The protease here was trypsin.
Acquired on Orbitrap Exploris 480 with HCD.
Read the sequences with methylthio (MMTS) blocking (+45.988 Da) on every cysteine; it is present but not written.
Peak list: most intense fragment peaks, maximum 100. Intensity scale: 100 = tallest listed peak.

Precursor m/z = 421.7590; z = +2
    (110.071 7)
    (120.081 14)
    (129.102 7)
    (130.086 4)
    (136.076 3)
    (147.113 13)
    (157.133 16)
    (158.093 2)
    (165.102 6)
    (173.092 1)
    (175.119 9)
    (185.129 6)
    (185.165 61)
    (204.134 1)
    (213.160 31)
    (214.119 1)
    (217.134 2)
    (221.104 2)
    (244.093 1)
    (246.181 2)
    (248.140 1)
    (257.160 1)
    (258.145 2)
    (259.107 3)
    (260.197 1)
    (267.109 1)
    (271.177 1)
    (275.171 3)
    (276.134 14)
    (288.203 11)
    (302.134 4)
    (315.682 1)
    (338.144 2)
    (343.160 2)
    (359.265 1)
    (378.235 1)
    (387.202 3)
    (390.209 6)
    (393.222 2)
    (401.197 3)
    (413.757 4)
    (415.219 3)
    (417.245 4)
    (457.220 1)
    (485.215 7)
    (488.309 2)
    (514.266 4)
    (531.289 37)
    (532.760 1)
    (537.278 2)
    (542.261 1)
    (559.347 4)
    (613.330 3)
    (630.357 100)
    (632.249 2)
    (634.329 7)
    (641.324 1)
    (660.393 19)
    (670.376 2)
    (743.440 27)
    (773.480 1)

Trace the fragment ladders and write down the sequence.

The precursor ion (m/z 421.7590, charge 2+) has a neutral mass of 841.503 Da.

y series, C-terminal end first, starting from the mass of water plus a proton (19.018):
y1 175.119: +156.101 = R
y2 288.203: +113.084 = L/I
y3 417.245: +129.042 = E
y4 531.289: +114.044 = N
y5 630.357: +99.068 = V
y6 743.440: +113.083 = L/I
Difference between MH+ and the last y ion: 99.07 = V

Match: VLVNELR, calculated mass 841.502 Da. Caveat: nothing in these steps tells L from I.

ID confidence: 99%
Fragment assignments: {"y5": 630.357, "a2": 185.165, "y4": 531.289, "b2": 213.160, "y6": 743.440, "y2": 288.203, "y1": 175.119, "y3": 417.245, "y4-NH3": 514.266, "y5-NH3": 613.330, "y1-NH3": 158.093, "VNE internal": 343.160, "y5 2+": 315.682, "y2-NH3": 271.177, "VN internal": 214.119, "NE internal": 244.093}
Looks chimeric with: HEAFM(ox)PFSAGR [z=3] - b2 267.109, b3 338.144, y4 390.209, b4 485.215, y5 537.278, b5 632.249, y6 634.329